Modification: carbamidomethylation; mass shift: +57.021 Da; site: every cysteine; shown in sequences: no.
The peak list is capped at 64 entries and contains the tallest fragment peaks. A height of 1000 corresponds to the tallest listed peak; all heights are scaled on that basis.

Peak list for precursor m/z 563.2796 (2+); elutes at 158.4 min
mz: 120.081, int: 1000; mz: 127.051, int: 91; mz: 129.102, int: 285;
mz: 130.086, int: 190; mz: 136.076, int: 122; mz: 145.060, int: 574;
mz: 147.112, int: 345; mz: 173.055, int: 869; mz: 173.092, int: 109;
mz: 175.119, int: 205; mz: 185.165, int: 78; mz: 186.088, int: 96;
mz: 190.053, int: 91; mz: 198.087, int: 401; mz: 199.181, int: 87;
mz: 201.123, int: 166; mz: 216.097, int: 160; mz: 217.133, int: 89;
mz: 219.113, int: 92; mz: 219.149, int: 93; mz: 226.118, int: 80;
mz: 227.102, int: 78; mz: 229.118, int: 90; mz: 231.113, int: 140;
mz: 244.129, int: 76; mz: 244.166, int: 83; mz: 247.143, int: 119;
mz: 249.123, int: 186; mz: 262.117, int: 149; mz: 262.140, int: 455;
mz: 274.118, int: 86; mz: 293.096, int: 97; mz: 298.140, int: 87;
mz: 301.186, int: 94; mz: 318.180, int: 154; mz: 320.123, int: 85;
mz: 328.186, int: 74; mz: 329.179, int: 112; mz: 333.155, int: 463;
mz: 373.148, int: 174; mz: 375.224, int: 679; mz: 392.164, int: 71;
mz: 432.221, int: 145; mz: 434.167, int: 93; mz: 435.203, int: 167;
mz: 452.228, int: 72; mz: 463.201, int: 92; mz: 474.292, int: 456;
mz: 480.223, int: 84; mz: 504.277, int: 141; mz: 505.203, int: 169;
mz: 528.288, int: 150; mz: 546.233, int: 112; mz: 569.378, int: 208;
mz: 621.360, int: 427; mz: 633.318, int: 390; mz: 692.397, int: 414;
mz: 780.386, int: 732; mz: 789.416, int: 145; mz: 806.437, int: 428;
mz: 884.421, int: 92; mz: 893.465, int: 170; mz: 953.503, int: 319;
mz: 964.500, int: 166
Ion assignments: 147.112 (y1 +K), 262.140 (y2 +D), 375.224 (y3 +L), 474.292 (y4 +V), 621.360 (y5 +F), 692.397 (y6 +A), 806.437 (y7 +N), 953.503 (y8 +F), 173.055 (b1 +[Carbamyl]-E), 320.123 (b2 +F), 434.167 (b3 +N), 505.203 (b4 +A), 129.102 (y1-H2O), 130.086 (y1-NH3), 244.129 (y2-H2O), 789.416 (y7-NH3), 145.060 (a1), 186.088 (internal-NA), 201.123 (internal-LD-CO), 219.113 (internal-AF), 219.149 (internal-FV-CO), 229.118 (internal-LD), 247.143 (internal-FV), 262.117 (internal-FN), 318.180 (internal-AFV), 328.186 (internal-VLD), 333.155 (internal-FNA), 432.221 (internal-NAFV), 480.223 (internal-FNAF), 120.081 (imm F)
Sequence: [Carbamyl]-EFNAFVLDK (high)
Modified residues: carbamylation on the N-terminus | Chemical formula: C52H76N12O16 | Bonds covered: 8 of 8 | From protein: Periodic tryptophan protein 2 homolog (PWP2, Q15269) | Protein positions: 130-138 | Taxon: Homo sapiens | Measured neutral mass: 1124.545 Da | Residues whose order the peaks leave open: none

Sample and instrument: Material from Homo sapiens was analysed. Recorded for this sample: run type: fraction series; strain: HEK293; material: cells; dose: 250 µg peptide; fraction: 01. Protein digestion was performed with trypsin. Fragmented by HCD.